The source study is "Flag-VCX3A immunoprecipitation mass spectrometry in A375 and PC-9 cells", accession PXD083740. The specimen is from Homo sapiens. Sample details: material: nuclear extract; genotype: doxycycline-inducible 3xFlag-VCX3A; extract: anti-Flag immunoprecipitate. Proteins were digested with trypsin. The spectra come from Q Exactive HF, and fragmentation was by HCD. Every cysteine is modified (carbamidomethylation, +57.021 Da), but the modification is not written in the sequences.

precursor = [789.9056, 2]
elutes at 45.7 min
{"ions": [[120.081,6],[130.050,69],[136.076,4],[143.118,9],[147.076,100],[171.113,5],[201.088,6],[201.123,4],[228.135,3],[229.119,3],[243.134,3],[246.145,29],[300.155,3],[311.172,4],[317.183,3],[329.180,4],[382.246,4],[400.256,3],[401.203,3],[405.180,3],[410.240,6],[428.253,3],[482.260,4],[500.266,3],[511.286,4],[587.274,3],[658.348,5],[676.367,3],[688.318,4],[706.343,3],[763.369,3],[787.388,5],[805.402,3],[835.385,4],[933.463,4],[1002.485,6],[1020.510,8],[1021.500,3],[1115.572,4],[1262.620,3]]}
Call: GIGTVTFEQSIEAVQ - firm, 99%
Formula: C69H111N17O25
Intensity explained: 90%
Bond coverage: 11 of 14
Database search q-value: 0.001
From protein: Heterogeneous nuclear ribonucleoprotein M (HNRNPM, P52272)
Species: Homo sapiens
Neutral mass: 1577.797 Da
Peptide ends: one end was not made by the enzyme
Order not fixed by the main ion series: G1-I2, T6-F7, I11-E12
Peaks accounted for: 147.076 (y1), 246.145 (y2), 317.183 (y3), 171.113 (b2), 228.135 (b3), 329.180 (b4), 428.253 (b5), 676.367 (b7), 805.402 (b8), 933.463 (b9), 1020.510 (b10), 1262.620 (b12), 130.050 (y1-NH3), 229.119 (y2-NH3), 300.155 (y3-NH3), 311.172 (b4-H2O), 410.240 (b5-H2O), 511.286 (b6-H2O), 658.348 (b7-H2O), 787.388 (b8-H2O), 1002.485 (b10-H2O), 1115.572 (b11-H2O), 143.118 (a2), 400.256 (a5), 201.088 (internal-EA), 201.123 (internal-TV), 243.134 (internal-IE), 401.203 (internal-SIEA), 405.180 (internal-FEQ), 120.081 (Imm-F)